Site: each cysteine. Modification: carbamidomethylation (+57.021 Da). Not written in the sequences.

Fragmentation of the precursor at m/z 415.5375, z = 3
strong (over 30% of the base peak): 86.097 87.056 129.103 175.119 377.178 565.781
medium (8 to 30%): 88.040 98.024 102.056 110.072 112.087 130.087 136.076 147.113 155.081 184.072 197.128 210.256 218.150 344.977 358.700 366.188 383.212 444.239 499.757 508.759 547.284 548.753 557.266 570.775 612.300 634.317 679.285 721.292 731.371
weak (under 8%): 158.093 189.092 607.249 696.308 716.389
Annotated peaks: imm(L/I) (86.097), a1 (87.056), imm(D) (88.040), imm(E) (102.056), imm(R-NH3) (112.087), y1-NH3 (158.093), y1 (175.119), y3^2 (189.092), y7^2 (366.188), y3 (377.178), y8^2 (444.239), y9-H2O^2 (499.757), y9^2 (508.759), y5 (547.284), y10-NH3^2 (557.266), y10^2 (565.781), y6 (634.317), y7 (731.371)
Peptide candidates:
- NNERPSGISDR (prob. 0.99)
Modifications: none | Formula: C48H81N19O20 | Theoretical neutral mass: 1243.5905 Da | Intensity explained: 63% | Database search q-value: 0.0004 | Source protein: Ig-like domain-containing protein (A0A452SXE1) | Measured neutral mass: 1243.591 Da

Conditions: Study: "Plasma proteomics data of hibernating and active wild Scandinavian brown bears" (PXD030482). Organism: Ursus arctos arctos. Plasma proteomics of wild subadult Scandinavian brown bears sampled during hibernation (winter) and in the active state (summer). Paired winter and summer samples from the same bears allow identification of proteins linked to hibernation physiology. The sample: material: blood plasma (EDTA); extract: 50K MWCO filter permeate. Cleavage enzyme: trypsin. Which instrument and fragmentation? Q Exactive HF and HCD.